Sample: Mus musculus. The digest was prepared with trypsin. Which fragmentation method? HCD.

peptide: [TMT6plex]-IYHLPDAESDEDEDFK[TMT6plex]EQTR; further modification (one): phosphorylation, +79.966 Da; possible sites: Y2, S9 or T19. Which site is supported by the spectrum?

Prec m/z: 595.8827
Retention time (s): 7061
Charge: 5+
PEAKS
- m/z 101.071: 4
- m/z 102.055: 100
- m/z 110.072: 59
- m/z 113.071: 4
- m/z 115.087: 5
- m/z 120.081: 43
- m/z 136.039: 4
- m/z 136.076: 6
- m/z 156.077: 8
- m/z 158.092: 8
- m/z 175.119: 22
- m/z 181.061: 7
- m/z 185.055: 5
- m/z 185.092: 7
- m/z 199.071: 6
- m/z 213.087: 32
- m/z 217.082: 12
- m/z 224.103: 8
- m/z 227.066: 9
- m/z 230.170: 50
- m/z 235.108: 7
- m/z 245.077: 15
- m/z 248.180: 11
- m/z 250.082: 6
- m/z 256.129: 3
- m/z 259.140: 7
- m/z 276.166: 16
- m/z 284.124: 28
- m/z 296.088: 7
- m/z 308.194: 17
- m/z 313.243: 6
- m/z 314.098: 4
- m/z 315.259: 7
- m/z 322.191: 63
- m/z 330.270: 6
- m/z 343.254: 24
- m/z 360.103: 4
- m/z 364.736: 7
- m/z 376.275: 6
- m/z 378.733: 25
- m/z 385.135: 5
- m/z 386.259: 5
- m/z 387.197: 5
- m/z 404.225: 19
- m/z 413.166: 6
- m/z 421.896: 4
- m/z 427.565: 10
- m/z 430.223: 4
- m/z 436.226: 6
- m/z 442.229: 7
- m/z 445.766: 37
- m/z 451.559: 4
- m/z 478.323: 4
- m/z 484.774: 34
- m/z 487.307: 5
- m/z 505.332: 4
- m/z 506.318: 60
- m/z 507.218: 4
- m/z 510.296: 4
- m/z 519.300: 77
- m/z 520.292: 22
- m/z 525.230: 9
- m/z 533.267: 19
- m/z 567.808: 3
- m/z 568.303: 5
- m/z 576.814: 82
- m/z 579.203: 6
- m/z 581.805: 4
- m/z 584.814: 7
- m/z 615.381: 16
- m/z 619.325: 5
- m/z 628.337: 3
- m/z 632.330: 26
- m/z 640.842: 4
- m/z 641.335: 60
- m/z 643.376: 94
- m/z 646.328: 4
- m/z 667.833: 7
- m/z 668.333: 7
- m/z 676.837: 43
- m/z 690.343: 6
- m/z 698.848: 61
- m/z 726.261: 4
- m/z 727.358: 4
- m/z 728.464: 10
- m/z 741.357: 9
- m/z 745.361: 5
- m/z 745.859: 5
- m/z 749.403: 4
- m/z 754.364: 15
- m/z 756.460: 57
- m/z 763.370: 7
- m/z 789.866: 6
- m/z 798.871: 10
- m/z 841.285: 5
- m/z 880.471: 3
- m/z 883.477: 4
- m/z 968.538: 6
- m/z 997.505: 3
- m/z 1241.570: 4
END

Site = S9; peptide = [TMT6plex]-IYHLPDAES[Phospho]DEDEDFK[TMT6plex]EQTR. The modification must be on S9, not on Y2, to fit b3^2+ at 322.191, b2 at 506.318 and b3 at 643.376. A modification at S9 accounts for y6^2+ at 519.300, y7^2+ at 576.814 and y9^2+ at 698.848, whereas one at T19 does not.

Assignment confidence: 99%
What each peak is: immonium Q at 101.071, immonium E at 102.055, immonium H at 110.072, immonium F at 120.081, immonium Y at 136.076, y1-NH3 at 158.092, y1 at 175.119, int. PD-CO at 185.092, int. PD at 213.087, int. DE-CO at 217.082, int. DE-H2O at 227.066, cleaved tag at 230.170, int. DE at 245.077, y2-NH3 at 259.140, y2 at 276.166, int. PDA at 284.124, a1 at 315.259, b3^2+ at 322.191, b1 at 343.254, int. DED at 360.103, b4^2+ at 378.733, y3-NH3 at 387.197, y3 at 404.225, int. PDAE at 413.166, y5^2+ at 445.766, a2 at 478.323, b6^2+ at 484.774, int. K[TMT6plex]E at 487.307, int. FK[TMT6plex] at 505.332, b2 at 506.318, y6-H2O^2+ at 510.296, y6^2+ at 519.300, b7^2+ at 520.292, y4 at 533.267, y7-H2O^2+ at 567.808, y7-NH3^2+ at 568.303, y7^2+ at 576.814, b8^2+ at 584.814, a3 at 615.381, b9-H3PO4^2+ at 619.325, y8-H2O^2+ at 632.330, y8^2+ at 641.335, b3 at 643.376, b10-H3PO4^2+ at 676.837, y9^2+ at 698.848, a4 at 728.464, b11-H3PO4^2+ at 741.357, int. EDFK[TMT6plex] at 749.403, y10-H2O^2+ at 754.364, b4 at 756.460, y10^2+ at 763.370, b12-H3PO4^2+ at 798.871, b6 at 968.538